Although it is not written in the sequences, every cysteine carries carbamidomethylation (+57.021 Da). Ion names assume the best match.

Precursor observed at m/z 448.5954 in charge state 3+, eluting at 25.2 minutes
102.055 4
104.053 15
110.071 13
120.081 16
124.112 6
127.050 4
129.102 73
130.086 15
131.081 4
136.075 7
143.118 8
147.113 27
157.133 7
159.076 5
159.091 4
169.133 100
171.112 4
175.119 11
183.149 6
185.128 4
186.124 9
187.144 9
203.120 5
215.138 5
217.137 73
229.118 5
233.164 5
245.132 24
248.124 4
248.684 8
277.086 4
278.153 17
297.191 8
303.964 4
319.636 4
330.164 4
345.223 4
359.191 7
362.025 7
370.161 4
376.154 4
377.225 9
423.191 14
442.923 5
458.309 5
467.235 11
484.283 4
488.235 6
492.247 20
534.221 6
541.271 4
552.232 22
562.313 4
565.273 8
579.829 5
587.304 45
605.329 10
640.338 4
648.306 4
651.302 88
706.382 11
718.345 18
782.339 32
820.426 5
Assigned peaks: 147.113 is y1 | 278.153 is y2 | 377.225 is y3 | 492.247 is y4 | 605.329 is y5 | 706.382 is y6 | 820.426 is y7 | 579.829 is y10++ | 186.124 is b2 | 484.283 is b9++ | 129.102 is y1-H2O | 130.086 is y1-NH3 | 297.191 is b3-NH3 | 442.923 is prec-NH3+++ | 104.053 is Imm-M
Candidate sequences:
#1 GKKPLNTLDVMK (almost certain, 99%)
Calculated monoisotopic mass: 1342.7643 Da
Mass error: +0.1 ppm
Explained intensity: 26%
Backbone bonds with an ion: 8 of 11
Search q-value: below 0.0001
Protein match: Synaptopodin-2 (Synpo2, Q91YE8)
Position in protein: 948-959
Protein's organism: Mus musculus
Neutral mass: 1342.764 Da

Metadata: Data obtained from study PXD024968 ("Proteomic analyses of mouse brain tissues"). The specimen is from Mus musculus. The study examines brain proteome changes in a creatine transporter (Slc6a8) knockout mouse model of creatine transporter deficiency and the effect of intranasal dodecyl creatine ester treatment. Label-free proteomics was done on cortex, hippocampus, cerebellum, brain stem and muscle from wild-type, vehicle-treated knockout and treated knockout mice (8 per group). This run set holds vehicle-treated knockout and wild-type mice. The proteins were cleaved with trypsin. Fragmentation: HCD; instrument: Q Exactive HF.